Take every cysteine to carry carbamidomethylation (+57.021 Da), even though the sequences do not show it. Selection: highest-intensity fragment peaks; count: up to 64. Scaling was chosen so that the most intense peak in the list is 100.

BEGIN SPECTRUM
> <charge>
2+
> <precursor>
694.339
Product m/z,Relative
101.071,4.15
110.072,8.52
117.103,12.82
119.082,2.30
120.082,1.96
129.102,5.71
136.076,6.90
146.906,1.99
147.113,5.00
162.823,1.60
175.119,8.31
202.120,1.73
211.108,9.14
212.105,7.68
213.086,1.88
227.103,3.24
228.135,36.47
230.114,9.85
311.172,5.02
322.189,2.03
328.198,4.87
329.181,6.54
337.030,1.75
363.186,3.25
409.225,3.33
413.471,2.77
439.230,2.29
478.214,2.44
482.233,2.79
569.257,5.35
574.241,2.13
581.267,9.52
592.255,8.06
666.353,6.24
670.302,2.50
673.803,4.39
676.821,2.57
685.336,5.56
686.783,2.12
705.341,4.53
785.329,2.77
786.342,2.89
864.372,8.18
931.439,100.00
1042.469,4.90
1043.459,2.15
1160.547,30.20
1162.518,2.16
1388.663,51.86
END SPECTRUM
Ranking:
#1 VQTQPEINDTDK, probability 99%
Monoisotopic mass: 1386.6627 Da
Explained intensity: 63%
Bonds covered: 8 of 11
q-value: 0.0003
Source protein: Outer membrane protein assembly factor BamA (bamA, A0A7H8U8P7)
Neutral mass: 1386.663 Da
Identified fragments:
  931.44 y8
  228.14 b2
  1160.55 y10
  230.11 internal QT
  211.11 b2-NH3
  592.26 y5
  212.11 internal QT-H2O
  329.18 b3
  129.10 y1-H2O
  685.34 prec-H2O++
  569.26 internal PEIND
  311.17 b3-H2O
  147.11 y1
  1042.47 y9-NH3
  705.34 y6
  101.07 Q immonium
  363.19 y3
  227.10 internal PE
  670.30 internal PEINDT
  478.21 y4
  439.23 b4-H2O
  574.24 y5-H2O
  202.12 internal QT-CO

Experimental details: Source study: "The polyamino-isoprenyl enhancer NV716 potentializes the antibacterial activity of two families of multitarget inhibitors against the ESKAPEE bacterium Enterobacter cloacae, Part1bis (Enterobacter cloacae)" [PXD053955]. Source species: Enterobacter cloacae. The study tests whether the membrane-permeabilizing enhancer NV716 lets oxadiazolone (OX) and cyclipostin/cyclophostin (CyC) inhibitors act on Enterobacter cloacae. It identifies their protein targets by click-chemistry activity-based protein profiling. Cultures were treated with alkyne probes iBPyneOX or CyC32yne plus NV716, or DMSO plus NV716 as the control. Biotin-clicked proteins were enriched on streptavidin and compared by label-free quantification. The sample: strain: ATCC 23355; material: cell lysate; extract: streptavidin enrichment of click-labelled proteins. Digestion was done with trypsin. Run on Q Exactive Plus. Note that fragments of known charge are reported as if singly charged.